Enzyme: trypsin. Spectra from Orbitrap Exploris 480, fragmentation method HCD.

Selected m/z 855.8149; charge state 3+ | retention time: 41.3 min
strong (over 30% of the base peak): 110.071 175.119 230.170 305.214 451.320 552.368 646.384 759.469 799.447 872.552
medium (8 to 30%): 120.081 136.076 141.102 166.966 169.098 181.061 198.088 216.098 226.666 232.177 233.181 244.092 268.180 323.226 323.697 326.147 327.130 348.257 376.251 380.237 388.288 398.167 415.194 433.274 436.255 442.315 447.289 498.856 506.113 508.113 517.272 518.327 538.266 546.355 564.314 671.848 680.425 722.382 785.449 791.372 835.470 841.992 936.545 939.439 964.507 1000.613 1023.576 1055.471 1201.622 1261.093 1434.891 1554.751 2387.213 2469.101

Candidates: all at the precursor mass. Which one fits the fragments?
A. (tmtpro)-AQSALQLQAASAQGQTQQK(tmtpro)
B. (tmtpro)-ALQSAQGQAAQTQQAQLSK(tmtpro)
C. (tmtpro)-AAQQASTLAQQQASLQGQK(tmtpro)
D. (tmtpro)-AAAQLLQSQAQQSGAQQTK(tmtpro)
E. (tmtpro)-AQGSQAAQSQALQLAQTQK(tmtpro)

Option D, (tmtpro)-AAAQLLQSQAQQSGAQQTK(tmtpro).

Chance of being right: 0.99
Annotated peaks: 451.32 -> y1, 552.37 -> y2, 680.43 -> y3, 936.55 -> y6, 1023.58 -> y7, 376.25 -> b1, 447.29 -> b2, 518.33 -> b3, 646.38 -> b4, 759.47 -> b5, 872.55 -> b6, 1000.61 -> b7, 348.26 -> a1, 198.09 -> int. SGA-H2O, 216.10 -> int. SGA, 415.19 -> int. QSQA, 305.21 -> intact tag